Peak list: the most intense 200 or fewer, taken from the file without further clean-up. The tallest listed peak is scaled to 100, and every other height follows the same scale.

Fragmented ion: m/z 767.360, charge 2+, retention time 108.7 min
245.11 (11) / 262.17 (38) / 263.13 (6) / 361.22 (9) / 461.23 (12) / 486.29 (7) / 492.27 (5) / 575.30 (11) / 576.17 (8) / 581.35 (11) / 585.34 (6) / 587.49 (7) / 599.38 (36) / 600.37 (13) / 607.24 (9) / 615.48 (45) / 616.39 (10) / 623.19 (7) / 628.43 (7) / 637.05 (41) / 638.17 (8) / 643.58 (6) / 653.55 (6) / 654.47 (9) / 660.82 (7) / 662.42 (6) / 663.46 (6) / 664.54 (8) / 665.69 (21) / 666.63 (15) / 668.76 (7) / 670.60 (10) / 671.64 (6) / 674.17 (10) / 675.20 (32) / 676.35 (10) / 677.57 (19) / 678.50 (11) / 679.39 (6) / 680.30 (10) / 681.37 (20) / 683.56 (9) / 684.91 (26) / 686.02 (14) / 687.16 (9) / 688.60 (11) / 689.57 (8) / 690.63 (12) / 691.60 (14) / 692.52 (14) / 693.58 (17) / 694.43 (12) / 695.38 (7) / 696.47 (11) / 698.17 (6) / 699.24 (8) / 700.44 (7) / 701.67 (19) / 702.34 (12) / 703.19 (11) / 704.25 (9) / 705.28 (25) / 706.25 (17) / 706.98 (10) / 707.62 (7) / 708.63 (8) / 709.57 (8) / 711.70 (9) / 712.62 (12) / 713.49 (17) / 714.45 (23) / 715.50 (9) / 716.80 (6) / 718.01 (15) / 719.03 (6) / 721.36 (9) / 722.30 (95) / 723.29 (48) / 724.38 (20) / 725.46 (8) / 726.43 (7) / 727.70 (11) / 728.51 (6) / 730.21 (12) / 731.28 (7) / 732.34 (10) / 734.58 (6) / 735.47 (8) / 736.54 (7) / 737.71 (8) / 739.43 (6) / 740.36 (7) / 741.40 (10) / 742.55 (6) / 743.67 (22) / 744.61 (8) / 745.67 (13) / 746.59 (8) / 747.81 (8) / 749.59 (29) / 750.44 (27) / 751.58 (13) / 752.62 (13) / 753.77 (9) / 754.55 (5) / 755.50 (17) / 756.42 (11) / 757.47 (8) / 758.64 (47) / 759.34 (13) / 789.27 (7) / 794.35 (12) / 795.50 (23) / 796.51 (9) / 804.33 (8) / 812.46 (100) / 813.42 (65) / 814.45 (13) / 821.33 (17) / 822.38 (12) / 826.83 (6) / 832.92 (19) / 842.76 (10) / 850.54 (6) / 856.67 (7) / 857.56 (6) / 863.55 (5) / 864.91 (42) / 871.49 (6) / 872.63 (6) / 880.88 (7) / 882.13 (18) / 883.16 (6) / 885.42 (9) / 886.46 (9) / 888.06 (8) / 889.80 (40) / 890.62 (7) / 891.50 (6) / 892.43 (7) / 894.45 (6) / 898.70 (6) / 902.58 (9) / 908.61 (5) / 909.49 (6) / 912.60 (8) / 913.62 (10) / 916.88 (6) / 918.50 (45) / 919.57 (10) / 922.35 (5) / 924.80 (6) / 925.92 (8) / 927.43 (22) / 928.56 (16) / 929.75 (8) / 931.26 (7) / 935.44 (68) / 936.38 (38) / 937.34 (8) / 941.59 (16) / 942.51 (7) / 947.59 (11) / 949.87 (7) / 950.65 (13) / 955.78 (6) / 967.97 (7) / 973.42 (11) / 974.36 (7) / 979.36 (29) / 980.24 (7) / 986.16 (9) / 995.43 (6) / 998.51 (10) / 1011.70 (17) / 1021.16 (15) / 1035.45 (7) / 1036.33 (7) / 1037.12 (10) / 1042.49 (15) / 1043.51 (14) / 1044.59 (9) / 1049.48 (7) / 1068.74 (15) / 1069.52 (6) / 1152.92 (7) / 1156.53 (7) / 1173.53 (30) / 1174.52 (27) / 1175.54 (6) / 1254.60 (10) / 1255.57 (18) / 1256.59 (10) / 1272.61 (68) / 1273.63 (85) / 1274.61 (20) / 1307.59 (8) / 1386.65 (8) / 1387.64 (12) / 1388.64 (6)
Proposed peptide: ILGSDINVDDMVNE, near certain, 99%
Formula: C63H104N16O26S; Calculated monoisotopic mass: 1532.7028 Da; Explained intensity: 32%; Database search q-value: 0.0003; Source protein: Glypican-3 (GPC3, P51654); Protein positions: 156-169; Species: Homo sapiens; Neutral mass: 1532.705 Da; Order not shown by the fragments: G3-D5
Labelled peaks: 245.11 -> y_2-NH3 | 262.17 -> y_2 | 361.22 -> y_3 | 486.29 -> b_5 | 492.27 -> y_4 | 581.35 -> b_6-H2O | 599.38 -> b_6 | 600.37 -> b_6 M+1 | 607.24 -> y_5 | 705.28 -> y_6-NH3 | 713.49 -> b_7 | 722.30 -> y_6 | 723.29 -> y_6 M+1 | 758.64 -> p-H2O++ | 795.50 -> b_8-NH3 | 796.51 -> b_8-NH3 M+1 | 804.33 -> y_7-NH3 | 812.46 -> b_8 | 813.42 -> b_8 M+1 | 821.33 -> y_7 | 822.38 -> y_7 M+1 | 909.49 -> b_9-H2O | 927.43 -> b_9 | 928.56 -> b_9 M+1 | 935.44 -> y_8 | 936.38 -> y_8 M+1 | 1042.49 -> b_10 | 1156.53 -> b_11-NH3 | 1173.53 -> b_11 | 1174.52 -> b_11 M+1 | 1254.60 -> b_12-H2O | 1272.61 -> b_12 | 1307.59 -> y_12 | 1386.65 -> b_13

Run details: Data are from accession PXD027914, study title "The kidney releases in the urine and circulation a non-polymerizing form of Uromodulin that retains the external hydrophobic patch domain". The sample was prepared from Homo sapiens. Sample conditions: method: Orbitrap Fusion Lumos, chymotrypsin digest, CID. Cleavage enzyme: chymotrypsin. Precursor fragmentation: CID. Fragments were measured at unit resolution, so match them within 0.5 m/z.